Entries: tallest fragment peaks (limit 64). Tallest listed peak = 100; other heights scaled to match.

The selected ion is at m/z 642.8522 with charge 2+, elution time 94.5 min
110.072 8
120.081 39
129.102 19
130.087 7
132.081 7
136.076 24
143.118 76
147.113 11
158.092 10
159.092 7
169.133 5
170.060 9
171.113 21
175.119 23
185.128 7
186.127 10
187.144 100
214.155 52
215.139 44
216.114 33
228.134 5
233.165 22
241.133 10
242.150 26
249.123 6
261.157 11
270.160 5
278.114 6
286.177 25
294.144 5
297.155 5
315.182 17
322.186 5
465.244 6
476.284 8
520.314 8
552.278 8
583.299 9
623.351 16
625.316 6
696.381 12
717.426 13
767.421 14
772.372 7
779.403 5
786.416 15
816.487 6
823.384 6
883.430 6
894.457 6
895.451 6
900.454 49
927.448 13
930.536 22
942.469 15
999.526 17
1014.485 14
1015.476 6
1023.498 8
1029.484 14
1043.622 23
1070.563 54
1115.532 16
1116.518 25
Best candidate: TIAVNYFSTLR
Estimated probability: 0.99
Formula: C59H93N15O17
Theoretical neutral mass: 1283.6874 Da
Mass error: +1.9 ppm
Backbone bonds with an ion: 7 of 10
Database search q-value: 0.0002
Protein match: carbonyl reductase (NADPH) (GEV33_006520, A0A8J6HKG1)
Protein positions: 1505-1515
Residues whose order the peaks leave open: T1-I2, S8-L10
Peak labels: 187.144 -> a2 | 1070.563 -> y9 | 900.454 -> y7 | 215.139 -> b2 | 120.081 -> imm F | 286.177 -> b3 | 136.076 -> imm Y | 175.119 -> y1 | 999.526 -> y8 | 623.351 -> y5 | 786.416 -> y6 | 158.092 -> y1-NH3 | 476.284 -> y4 | 883.430 -> y7-NH3
Further peaks fit a co-eluting peptide: AVTSC(cam)ALNFFR (2+, m/z 643.32): 171.113 -> b2 | 322.186 -> y2 | 583.299 -> y4 | 696.381 -> y5 | 767.421 -> y6 | 927.448 -> y7 | 1014.485 -> y8 | 1115.532 -> y9

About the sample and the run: The sample derives from Tenebrio molitor. Conditions of this sample: material: ovary; time: 1 days post-eclosion. Digestion was done with trypsin. The instrument was Q Exactive HF, and the fragmentation method was HCD.